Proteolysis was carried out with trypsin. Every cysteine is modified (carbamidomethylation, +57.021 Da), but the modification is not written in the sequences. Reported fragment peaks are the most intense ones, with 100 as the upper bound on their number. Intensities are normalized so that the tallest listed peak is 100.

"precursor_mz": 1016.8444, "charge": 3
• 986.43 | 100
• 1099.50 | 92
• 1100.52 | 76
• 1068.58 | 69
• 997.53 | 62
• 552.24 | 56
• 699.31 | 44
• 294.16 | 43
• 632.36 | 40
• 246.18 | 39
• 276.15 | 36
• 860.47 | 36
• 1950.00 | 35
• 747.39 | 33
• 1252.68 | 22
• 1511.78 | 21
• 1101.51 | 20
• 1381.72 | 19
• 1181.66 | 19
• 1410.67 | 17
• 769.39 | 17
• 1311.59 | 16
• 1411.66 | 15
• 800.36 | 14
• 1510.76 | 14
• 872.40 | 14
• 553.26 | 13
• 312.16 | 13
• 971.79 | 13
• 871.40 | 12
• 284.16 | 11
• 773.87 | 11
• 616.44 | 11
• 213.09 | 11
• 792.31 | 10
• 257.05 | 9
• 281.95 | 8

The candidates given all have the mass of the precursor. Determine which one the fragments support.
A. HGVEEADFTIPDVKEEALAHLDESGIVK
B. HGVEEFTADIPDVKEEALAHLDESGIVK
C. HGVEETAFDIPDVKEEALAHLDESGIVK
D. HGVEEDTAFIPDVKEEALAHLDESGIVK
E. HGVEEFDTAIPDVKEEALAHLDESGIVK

Select B (HGVEEFTADIPDVKEEALAHLDESGIVK).

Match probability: 0.99
Identified fragments: int PD 213.09, y2 246.18, b3-18 276.15, b3 294.16, int PDV 312.16, b5 552.24, y6 632.36, b6 699.31, y7 747.39, b7 800.36, y8 860.47, b8 871.40, b8 isotope 872.40, b9 986.43, y9 997.53, y10 1068.58, b10 1099.50, y11 1181.66, y12 1252.68, b12 1311.59, y13 1381.72, b13 1410.67, b13 isotope 1411.66, y14 1510.76, y14 isotope 1511.78, y18 1950.00